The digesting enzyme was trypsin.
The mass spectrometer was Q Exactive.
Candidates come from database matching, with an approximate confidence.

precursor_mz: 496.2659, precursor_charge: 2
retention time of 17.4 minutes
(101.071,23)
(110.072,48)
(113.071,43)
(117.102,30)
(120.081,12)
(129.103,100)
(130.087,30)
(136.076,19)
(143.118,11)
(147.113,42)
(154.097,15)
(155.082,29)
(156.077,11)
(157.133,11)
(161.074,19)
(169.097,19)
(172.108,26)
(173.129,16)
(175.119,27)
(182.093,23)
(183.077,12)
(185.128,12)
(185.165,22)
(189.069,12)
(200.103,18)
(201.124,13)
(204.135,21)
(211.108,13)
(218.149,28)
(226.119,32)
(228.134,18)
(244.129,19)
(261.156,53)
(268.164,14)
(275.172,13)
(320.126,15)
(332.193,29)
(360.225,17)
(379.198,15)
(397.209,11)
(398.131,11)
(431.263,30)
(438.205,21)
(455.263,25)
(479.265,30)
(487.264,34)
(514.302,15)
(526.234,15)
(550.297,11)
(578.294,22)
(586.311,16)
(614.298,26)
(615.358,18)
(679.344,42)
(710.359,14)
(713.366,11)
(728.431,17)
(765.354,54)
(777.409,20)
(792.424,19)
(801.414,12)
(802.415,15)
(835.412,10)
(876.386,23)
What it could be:
1. QALTM(ox)AVNK (very high, 99%)
Formula: C41H74N12O14S
Calculated mass: 990.5168 Da
Precursor error: +0.4 ppm
Backbone bonds with an ion: 7 of 8
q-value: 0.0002
Ion assignments:
mz,ion
147.113,y1
261.156,y2
360.225,y3
431.263,y4
578.294,y5
679.344,y6
792.424,y7
200.103,b2
129.103,y1-H2O
130.087,y1-NH3
244.129,y2-NH3
514.302,y5-CH4SO
728.431,y7-CH4SO
182.093,b2-H2O
183.077,b2-NH3
397.209,b4-NH3
614.298,b6-H2O
713.366,b7-H2O
101.071,a1
172.108,a2
487.264,precursor-H2O^2
320.126,TM(ox)A internal
Another precursor seems to contribute: VQGNDFGAGK, charge 2, m/z 496.74; its peaks: y2 204.135, b2 228.134, y3 275.172, y4 332.193, y5 479.265, y8 765.354